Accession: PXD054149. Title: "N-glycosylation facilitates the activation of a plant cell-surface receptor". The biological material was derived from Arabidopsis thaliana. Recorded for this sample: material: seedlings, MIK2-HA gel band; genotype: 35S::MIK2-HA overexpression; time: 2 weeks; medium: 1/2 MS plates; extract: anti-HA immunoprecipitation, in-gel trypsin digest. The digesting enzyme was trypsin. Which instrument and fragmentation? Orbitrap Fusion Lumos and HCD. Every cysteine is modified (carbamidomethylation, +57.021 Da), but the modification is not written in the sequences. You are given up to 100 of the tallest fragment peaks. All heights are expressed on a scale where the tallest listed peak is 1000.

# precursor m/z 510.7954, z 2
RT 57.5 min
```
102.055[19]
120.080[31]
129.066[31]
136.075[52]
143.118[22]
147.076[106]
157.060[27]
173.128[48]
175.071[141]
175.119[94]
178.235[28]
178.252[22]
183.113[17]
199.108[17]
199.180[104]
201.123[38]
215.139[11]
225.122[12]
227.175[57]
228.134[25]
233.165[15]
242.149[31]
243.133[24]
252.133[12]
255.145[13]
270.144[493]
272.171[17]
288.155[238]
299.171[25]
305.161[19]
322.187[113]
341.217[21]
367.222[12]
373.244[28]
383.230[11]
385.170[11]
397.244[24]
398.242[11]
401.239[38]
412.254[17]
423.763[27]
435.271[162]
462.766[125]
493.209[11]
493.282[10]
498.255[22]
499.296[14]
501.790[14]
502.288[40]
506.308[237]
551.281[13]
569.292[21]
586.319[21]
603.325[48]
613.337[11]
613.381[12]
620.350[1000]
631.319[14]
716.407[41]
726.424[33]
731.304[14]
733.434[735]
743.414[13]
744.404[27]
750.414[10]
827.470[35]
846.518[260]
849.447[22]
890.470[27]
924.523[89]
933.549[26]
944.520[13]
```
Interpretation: SSLLNALFR
Posterior probability: 99%
Calculated mass: 1019.5764 Da
Precursor mass error: -0.1 ppm
Share of listed intensity explained: 83%
Backbone bonds with an ion: 8 of 8
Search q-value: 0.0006
Precursor neutral mass: 1019.576 Da
Residues whose order the peaks leave open: none
Ion assignments: Imm-F 120.080 | a2 147.076 | b2-H2O 157.060 | internal SL-CO 173.128 | b2 175.071 | y1 175.119 | internal SL-H2O 183.113 | internal LL-CO 199.180 | internal SL 201.123 | internal LL 227.175 | internal LN 228.134 | b3-H2O 270.144 | b3 288.155 | internal LNA 299.171 | y2-NH3 305.161 | y2 322.187 | internal LLN 341.217 | y6++ 367.222 | a4 373.244 | b4-H2O 383.230 | b4 401.239 | internal LLNA 412.254 | y7++ 423.763 | y3 435.271 | b5-NH3 498.255 | prec-H2O++ 501.790 | y4 506.308 | b6-NH3 569.292 | b6 586.319 | y5-NH3 603.325 | y5 620.350 | y6-NH3 716.407 | y6 733.434 | y7 846.518 | y8 933.549